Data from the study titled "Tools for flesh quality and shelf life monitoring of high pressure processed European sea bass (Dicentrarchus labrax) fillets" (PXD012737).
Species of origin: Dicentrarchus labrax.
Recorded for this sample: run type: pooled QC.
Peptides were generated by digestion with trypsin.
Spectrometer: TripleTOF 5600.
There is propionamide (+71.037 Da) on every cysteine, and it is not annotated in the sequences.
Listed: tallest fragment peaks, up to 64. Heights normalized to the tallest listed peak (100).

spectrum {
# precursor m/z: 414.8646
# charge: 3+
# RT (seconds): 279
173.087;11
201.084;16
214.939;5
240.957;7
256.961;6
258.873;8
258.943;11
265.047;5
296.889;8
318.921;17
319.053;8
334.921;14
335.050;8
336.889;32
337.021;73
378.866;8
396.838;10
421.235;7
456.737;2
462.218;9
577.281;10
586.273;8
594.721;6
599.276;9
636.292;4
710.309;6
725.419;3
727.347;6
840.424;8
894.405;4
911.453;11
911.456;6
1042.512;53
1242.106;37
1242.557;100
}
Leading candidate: AEMALQHGEEK
How sure: 0.99
Modifications: none | Formula: C51H83N15O19S | Precursor error: +0.8 ppm | Cleavages seen: 7 of 10 | From protein: Phosphoglycerate mutase (bpgm, A0A8C4IKB8) | Neutral mass: 1241.572 Da | Residues whose order the peaks leave open: G8-K11
Peaks accounted for: 201.08 b2 | 462.22 y4 | 586.27 y10++ | 599.28 y5 | 710.31 y6-NH3 | 727.35 y6 | 840.42 y7 | 911.46 y8 | 1042.51 y9